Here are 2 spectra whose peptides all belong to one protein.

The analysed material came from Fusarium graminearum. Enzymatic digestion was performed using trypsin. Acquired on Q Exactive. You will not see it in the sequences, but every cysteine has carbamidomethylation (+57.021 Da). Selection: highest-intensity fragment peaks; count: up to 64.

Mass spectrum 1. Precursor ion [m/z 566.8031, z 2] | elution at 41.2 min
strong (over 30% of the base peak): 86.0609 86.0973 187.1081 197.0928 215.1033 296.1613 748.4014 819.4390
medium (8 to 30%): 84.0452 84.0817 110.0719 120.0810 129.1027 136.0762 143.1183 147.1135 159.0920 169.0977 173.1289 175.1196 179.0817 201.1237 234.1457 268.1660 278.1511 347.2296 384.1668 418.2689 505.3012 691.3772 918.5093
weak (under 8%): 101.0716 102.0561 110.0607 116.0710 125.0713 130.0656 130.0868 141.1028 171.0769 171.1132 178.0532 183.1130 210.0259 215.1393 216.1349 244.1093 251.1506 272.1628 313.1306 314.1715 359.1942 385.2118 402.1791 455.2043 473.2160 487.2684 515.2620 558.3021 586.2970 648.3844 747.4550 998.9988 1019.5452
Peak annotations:
mz,ion
84.0817,immonium K-NH3
86.0609,a1+
86.0973,immonium L/I
129.1027,y1-H2O+
130.0868,y1-NH3+
143.1183,int(VA-CO)
147.1135,y1+
159.0920,immonium W
171.1132,int(VA)
173.1289,int(TV-CO)
183.1130,int(TV-H2O)
187.1081,a2+
197.0928,b2-H2O+
201.1237,int(TV)
215.1033,b2+
216.1349,y2-H2O+
234.1457,y2+
244.1093,int(GW)
272.1628,int(TVA)
296.1613,b3-H2O+
314.1715,b3+
347.2296,y3+
359.1942,int(SALS)
385.2118,b4+
402.1791,int(AGWS)
418.2689,y4+
505.3012,y5+
691.3772,y6+
748.4014,y7+
819.4390,y8+
918.5093,y9+
1019.5452,y10+
Leading candidate: (ac)-ATVAGWSALSK 85%

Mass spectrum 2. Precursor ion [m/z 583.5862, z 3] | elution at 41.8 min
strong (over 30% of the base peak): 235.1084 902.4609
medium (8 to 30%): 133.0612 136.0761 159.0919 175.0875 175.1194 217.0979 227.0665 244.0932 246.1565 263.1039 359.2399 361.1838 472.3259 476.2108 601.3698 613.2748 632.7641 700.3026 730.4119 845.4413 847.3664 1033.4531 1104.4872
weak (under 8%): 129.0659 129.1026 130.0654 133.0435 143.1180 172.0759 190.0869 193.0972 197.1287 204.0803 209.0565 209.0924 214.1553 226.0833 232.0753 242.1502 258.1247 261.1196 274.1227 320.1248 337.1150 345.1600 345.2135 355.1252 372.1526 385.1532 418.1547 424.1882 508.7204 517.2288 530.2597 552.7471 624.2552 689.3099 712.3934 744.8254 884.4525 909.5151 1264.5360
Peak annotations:
mz,ion
133.0435,immonium C(cam)
159.0919,immonium W
175.1194,y1+
226.0833,b2-H2O+
227.0665,b2-NH3+
244.0932,b2+
345.1600,int(ICA)
355.1252,b3-NH3+
361.1838,y3+
372.1526,b3+
418.1547,int(CAW)
424.1882,y7++
476.2108,y4+
508.7204,y8-NH3++
517.2288,y8++
552.7471,y9++
613.2748,y5+
624.2552,y10-NH3++
632.7641,y10++
689.3099,y11++
700.3026,y6+
744.8254,y12-NH3++
847.3664,y7+
1033.4531,y8+
1104.4872,y9+
Leading candidate: DQQICAWFSHN(deam)GER 99%

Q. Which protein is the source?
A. Eukaryotic translation initiation factor 3 subunit I (TIF34, A0A2H3FFC3, Gibberella zeae).

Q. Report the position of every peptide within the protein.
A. DQQICAWFSHNGER (31-44), ATVAGWSALSK (150-160).

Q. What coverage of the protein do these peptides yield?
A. Residue count: 25 covered of 337 total (7%).